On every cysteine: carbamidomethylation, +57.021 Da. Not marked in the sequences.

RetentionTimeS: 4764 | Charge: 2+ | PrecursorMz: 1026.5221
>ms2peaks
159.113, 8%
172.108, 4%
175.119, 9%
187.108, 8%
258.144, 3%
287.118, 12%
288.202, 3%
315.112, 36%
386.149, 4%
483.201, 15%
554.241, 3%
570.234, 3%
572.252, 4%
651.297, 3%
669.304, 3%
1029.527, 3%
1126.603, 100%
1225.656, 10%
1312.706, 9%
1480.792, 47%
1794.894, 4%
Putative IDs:
  SVAPGCPASVPGGLQAWELR	99%
Modified residues: only the fixed ones
Formula: C90H142N26O27S
Share of listed intensity explained: 93%
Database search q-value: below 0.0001
Annotated peaks:
* 175.119 = y1
* 288.202 = y2
* 1126.603 = y10
* 1225.656 = y11
* 1312.706 = y12
* 1480.792 = y14
* 1794.894 = y17
* 187.108 = b2
* 258.144 = b3
* 572.252 = b6
* 669.304 = b7
* 554.241 = b6-18
* 651.297 = b7-18
* 159.113 = a2
* 315.112 = internal PGC
* 386.149 = internal APGC
* 483.201 = internal PGCPA
* 570.234 = internal PGCPAS

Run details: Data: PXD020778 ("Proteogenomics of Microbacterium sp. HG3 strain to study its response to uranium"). The sample was obtained from Microbacterium sp. Recorded for this sample: strain: HG3. The peptides come from proteins digested with trypsin. Run on Q Exactive HF.